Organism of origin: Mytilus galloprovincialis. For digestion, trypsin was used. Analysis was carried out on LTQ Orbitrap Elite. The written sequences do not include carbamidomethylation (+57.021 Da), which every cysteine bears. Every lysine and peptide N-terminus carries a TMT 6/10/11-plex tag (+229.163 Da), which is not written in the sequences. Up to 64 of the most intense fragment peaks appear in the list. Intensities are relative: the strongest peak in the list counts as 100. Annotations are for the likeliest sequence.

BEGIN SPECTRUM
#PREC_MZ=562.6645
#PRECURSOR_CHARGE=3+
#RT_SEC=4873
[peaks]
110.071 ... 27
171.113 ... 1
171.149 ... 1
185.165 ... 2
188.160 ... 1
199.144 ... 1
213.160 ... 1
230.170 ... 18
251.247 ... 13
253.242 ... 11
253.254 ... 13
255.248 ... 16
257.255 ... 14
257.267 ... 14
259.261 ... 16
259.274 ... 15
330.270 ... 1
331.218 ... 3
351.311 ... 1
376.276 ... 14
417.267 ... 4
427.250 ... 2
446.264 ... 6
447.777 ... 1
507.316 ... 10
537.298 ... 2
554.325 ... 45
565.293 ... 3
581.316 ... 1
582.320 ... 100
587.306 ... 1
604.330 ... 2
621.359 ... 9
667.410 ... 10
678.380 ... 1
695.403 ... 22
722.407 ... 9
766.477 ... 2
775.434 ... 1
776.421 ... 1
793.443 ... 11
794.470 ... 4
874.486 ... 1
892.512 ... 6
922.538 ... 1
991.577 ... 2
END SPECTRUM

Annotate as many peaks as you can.
376.276 [y1]; 507.316 [y2]; 621.359 [y3]; 722.407 [y4]; 793.443 [y5]; 892.512 [y6]; 991.577 [y7]; 678.380 [y10²⁺]; 331.218 [b1]; 582.320 [b3]; 695.403 [b4]; 794.470 [b5]; 604.330 [y3-NH3]; 775.434 [y5-H2O]; 776.421 [y5-NH3]; 427.250 [b2-H2O]; 565.293 [b3-NH3]; 417.267 [a2]; 554.325 [a3]; 667.410 [a4]; 766.477 [a5]; 171.113 [int VA]; 171.149 [int VV-CO]; 185.165 [int LV-CO]; 199.144 [int VV]; 213.160 [int LV]; 110.071 [immonium H]; 230.170 [tag ion]

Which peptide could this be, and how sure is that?
TNHLVVATNMK
How sure: very high, 99%
Could also be: none in contention

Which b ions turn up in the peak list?
b1, b3, b4 and b5.

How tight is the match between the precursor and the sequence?
Using the theoretical m/z of 562.6639, one obtains an error of +1.0 ppm.